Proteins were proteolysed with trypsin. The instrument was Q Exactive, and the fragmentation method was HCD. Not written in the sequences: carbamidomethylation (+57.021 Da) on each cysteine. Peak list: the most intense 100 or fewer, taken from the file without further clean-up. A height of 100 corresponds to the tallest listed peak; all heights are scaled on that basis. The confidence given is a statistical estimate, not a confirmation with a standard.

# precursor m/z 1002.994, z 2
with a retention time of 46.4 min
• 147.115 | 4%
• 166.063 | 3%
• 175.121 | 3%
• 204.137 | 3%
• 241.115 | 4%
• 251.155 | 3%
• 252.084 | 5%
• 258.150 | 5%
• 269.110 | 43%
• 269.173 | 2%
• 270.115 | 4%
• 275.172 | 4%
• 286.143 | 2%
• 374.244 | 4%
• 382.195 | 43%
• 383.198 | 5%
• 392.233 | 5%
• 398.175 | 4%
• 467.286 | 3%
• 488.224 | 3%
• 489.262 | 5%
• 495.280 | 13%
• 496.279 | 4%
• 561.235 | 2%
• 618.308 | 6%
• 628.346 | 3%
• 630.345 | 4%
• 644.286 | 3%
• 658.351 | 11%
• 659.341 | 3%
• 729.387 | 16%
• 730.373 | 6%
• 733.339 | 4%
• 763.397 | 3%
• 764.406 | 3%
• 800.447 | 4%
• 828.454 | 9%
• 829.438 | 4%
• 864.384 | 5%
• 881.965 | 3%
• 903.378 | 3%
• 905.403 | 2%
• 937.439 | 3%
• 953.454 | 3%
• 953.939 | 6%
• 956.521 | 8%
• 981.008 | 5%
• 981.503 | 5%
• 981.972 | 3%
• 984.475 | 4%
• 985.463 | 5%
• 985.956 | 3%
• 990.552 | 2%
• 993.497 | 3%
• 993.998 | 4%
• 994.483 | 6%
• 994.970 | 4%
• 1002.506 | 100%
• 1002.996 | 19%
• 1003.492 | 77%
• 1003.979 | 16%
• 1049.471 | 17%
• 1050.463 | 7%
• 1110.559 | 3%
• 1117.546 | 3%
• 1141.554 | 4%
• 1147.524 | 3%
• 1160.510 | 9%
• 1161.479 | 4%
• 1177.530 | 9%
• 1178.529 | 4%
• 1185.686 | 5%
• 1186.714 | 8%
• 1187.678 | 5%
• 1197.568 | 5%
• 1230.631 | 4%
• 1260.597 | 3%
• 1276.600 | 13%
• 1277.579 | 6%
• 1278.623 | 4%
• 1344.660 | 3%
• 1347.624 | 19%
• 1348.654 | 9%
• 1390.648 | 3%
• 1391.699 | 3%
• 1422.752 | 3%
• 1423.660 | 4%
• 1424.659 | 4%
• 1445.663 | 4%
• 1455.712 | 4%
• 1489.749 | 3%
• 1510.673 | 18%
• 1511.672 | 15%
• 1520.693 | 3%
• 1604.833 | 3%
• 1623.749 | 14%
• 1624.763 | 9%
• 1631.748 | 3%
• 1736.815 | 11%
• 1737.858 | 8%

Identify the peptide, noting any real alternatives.
MHLLYAVQGQMDEDVQK - almost certain

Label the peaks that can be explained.
147.115 y1, 241.115 a2, 251.155 HL internal, 258.150 y2-NH3, 269.110 b2, 270.115 b2 iso1, 275.172 y2, 374.244 y3, 382.195 b3, 383.198 b3 iso1, 467.286 a4, 489.262 y4, 495.280 b4, 496.279 b4 iso1, 618.308 y5, 658.351 b5, 729.387 b6, 733.339 y6, 828.454 b7, 864.384 y7, 956.521 b8, 994.483 precursor-NH3²⁺, 1002.996 precursor²⁺, 1049.471 y9, 1160.510 y10-NH3, 1177.530 y10, 1178.529 y10 iso1, 1276.600 y11, 1347.624 y12, 1510.673 y13, 1511.672 y13 iso1, 1623.749 y14, 1624.763 y14 iso1, 1631.748 b14

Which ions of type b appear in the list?
b2, b3, b4, b5, b6, b7, b8 and b14.